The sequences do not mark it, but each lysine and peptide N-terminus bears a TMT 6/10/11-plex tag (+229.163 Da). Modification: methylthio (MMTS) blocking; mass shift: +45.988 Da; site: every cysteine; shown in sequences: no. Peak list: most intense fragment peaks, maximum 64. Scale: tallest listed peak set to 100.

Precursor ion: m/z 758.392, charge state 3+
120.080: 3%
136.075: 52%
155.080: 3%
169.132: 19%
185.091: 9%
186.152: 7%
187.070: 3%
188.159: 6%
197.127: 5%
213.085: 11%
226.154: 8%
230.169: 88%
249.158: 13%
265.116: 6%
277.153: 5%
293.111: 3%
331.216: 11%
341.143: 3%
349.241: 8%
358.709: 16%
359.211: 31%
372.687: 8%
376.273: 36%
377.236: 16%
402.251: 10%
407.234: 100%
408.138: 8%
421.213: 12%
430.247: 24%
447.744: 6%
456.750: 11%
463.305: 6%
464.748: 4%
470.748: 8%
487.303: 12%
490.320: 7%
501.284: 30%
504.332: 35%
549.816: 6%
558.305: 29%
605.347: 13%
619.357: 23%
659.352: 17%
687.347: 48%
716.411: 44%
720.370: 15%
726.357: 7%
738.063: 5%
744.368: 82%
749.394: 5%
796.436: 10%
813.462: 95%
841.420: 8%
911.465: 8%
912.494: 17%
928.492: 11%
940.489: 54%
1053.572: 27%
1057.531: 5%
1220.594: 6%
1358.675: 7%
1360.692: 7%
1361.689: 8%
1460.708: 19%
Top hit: EAAGEGPVLYEDPPDQK
ID confidence: confident, 99%
Competing matches: none
Monoisotopic mass: 2272.1629 Da
Matched intensity: 86%
Backbone bonds with an ion: 16 of 16
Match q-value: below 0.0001
Measured neutral mass: 2272.154 Da
Stretches of unproven order: none
Interpreted peaks: 376.273 y1 +K, 504.332 y2 +Q, 619.357 y3 +D, 716.411 y4 +P, 358.709 y4(2+), 813.462 y5 +P, 407.234 y5(2+), 928.492 y6 +D, 464.748 y6(2+), 1057.531 y7 +E, 1220.594 y8 +Y, 359.211 b1 +E, 430.247 b2 +A, 501.284 b3 +A, 558.305 b4 +G, 687.347 b5 +E, 744.368 b6 +G, 841.420 b7 +P, 940.489 b8 +V, 1053.572 b9 +L, 1460.708 b12 +YED, 487.303 y2-17, 796.436 y5-17, 911.465 y6-17, 726.357 b6-18, 331.216 a1, 402.251 a2, 659.352 a5, 912.494 a8, 155.080 internal GP, 169.132 internal PV-28, 185.091 internal DP-28, 187.070 internal GE, 197.127 internal PV, 213.085 internal DP, 249.158 internal LY-28, 265.116 internal YE-28, 277.153 internal LY, 293.111 internal YE, 341.143 internal PDQ, 408.138 internal YED, 136.075 Y immonium, 230.169 whole tag

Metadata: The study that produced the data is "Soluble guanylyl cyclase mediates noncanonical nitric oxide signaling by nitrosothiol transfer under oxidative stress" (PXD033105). Species in the dataset: Mus musculus and Rattus norvegicus. The enzyme used for digestion was trypsin. The data come from Q Exactive HF.